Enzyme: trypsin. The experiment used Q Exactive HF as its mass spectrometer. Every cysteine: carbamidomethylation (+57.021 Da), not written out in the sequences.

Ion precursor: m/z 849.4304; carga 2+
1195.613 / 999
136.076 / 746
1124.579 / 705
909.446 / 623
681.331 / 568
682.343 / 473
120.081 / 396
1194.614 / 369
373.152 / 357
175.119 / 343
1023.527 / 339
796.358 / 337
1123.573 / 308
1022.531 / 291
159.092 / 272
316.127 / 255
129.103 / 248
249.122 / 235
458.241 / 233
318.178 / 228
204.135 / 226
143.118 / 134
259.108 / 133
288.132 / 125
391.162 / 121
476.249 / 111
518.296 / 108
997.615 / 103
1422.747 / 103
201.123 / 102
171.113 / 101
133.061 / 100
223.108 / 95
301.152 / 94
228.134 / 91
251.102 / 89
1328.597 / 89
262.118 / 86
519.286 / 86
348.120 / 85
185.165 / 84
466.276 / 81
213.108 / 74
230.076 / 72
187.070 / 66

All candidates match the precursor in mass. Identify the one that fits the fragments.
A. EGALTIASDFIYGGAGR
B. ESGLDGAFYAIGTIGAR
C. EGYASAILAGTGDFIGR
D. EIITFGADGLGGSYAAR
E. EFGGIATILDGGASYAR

Candidate E. Totals of matched b and y ions: 2 for A, 1 for B, 2 for C, 2 for D and 8 for E.

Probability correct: 0.99
Ion assignments: immonium Y 136.08, y9 909.45, y7 681.33, immonium F 120.08, y12 1194.61, b4-H2O 373.15, y1 175.12, y10 13C 1023.53, y8 796.36, y11 1123.57, y10 1022.53, b3-H2O 316.13, a2 249.12, internal GI-CO 143.12, b2-H2O 259.11, b4 391.16, internal GI 171.11, internal SY-CO 223.11, internal GGI 228.13, internal SY 251.10, internal FGG 262.12, internal DGG 230.08